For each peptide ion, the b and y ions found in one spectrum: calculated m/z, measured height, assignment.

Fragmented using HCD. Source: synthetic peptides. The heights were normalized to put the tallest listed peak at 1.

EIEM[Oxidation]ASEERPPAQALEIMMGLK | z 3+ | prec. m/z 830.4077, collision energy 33
147.1128; 0.24 [y1]
243.1339; 0.22 [b2]
260.1969; 0.15 [y2]
317.2183; 0.27 [y3]
372.1765; 0.11 [b3]
448.2588; 0.19 [y4]
519.2119; 0.03 [b4]
579.2993; 0.20 [y5]
692.3834; 0.15 [y6]
699.8778; 0.13 [y13^2+]
777.9283; 0.13 [y14^2+]
778.3565; 0.05 [b14^2+]
821.4260; 0.15 [y7]
834.8985; 0.04 [b15^2+]
842.4496; 0.40 [y15^2+]
906.9709; 0.43 [y16^2+]
934.5100; 0.17 [y8]
950.4870; 1.00 [y17^2+]
986.0056; 0.87 [y18^2+]
1005.5471; 0.14 [y9]
1059.5232; 0.22 [y19^2+]
1124.0446; 0.19 [y20^2+]
1133.6057; 0.05 [y10]
1301.6956; 0.07 [y12]
1398.7484; 0.17 [y13]

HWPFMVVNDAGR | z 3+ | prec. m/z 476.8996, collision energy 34
175.1190; 0.24 [y1]
232.1404; 0.08 [y2]
303.1775; 0.75 [y3]
324.1455; 1.00 [b2]
418.2045; 0.25 [y4]
421.1983; 0.04 [b3]
532.2474; 0.90 [y5]
568.2667; 0.40 [b4]
631.3158; 0.63 [y6]
699.3072; 0.37 [b5]
730.3842; 0.17 [y7]
798.3755; 0.15 [b6]

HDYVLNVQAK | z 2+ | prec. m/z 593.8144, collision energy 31
147.1128; 0.33 [y1]
218.1499; 0.23 [y2]
253.0931; 1.00 [b2]
314.6581; 0.06 [b5^2+]
346.2085; 0.15 [y3]
371.6796; 0.04 [b6^2+]
416.1565; 0.19 [b3]
421.2138; 0.06 [b7^2+]
445.2769; 0.15 [y4]
515.2249; 0.23 [b4]
520.7616; 0.02 [b9^2+]
559.3198; 0.16 [y5]
628.3090; 0.16 [b5]
672.4039; 0.22 [y6]
742.3519; 0.29 [b6]
771.4723; 0.14 [y7]
841.4203; 0.13 [b7]
934.5356; 0.29 [y8]
969.4789; 0.06 [b8]
1040.5160; 0.04 [b9]
1049.5626; 0.27 [y9]

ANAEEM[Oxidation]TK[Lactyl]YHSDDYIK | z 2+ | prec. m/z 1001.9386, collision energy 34
147.1128; 0.45 [y1]
186.0873; 1.00 [b2]
257.1244; 0.54 [b3]
260.1969; 0.29 [y2]
423.2602; 0.16 [y3]
538.2871; 0.21 [y4]
740.3461; 0.33 [y6]
877.4050; 0.69 [y7]
1040.4684; 0.28 [y8]
1240.5845; 0.25 [y9]
1341.6321; 0.30 [y10]

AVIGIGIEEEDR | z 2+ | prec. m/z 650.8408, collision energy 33
171.1128; 0.33 [b2]
175.1190; 0.23 [y1]
284.1969; 0.08 [b3]
290.1459; 0.08 [y2]
341.2183; 0.30 [b4]
395.6825; 0.01 [y6^2+]
419.1885; 0.07 [y3]
480.7353; 0.01 [y8^2+]
511.3239; 0.01 [b6]
548.2311; 0.11 [y4]
565.7880; 0.01 [y10^2+]
677.2737; 0.25 [y5]
753.4505; 0.05 [b8]
790.3577; 0.14 [y6]
847.3792; 1.00 [y7]
960.4633; 0.15 [y8]
1017.4847; 0.73 [y9]
1130.5688; 0.25 [y10]

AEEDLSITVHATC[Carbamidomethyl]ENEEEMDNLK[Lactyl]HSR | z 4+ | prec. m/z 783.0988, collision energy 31
175.1190; 0.54 [y1]
201.0870; 1.00 [b2]
262.1510; 0.35 [y2]
330.1296; 0.13 [b3]
356.7086; 0.04 [y5^2+]
399.2099; 0.45 [y3]
413.7301; 0.07 [y6^2+]
444.2067; 0.12 [y10^3+]
445.1565; 0.22 [b4]
536.7639; 0.30 [y8^2+]
601.2852; 0.07 [y9^2+]
645.2726; 0.07 [b6]
655.2755; 0.16 [y15^3+]
712.4100; 0.11 [y5]
730.3278; 0.08 [y11^2+]
758.3567; 0.16 [b7]
778.8485; 0.01 [b14^2+]
826.4530; 0.09 [y6]
829.0409; 0.11 [y20^3+]
851.8705; 0.16 [y13^2+]
900.3912; 0.07 [b16^2+]
941.4799; 0.20 [y7]
964.9125; 0.08 [b17^2+]
1072.5204; 0.07 [y8]
1201.5630; 0.12 [y9]
1330.6056; 0.02 [y10]
1366.0891; 0.03 [b23^2+]
1459.6482; 0.01 [y11]
1573.6912; 0.02 [y12]
1670.7327; 0.02 [b15]

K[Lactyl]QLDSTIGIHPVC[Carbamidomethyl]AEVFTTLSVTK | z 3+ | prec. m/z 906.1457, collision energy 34
147.1128; 0.24 [y1]
248.1605; 0.23 [y2]
329.1819; 1.00 [b2]
347.2289; 0.22 [y3]
434.2609; 0.20 [y4]
442.2660; 0.27 [b3]
547.3450; 0.09 [y5]
557.2930; 0.12 [b4]
749.4404; 0.12 [y7]
1085.5460; 0.12 [b19^2+]
1165.6212; 0.11 [b10]
1195.6569; 0.50 [y11]
1551.8087; 0.09 [y14]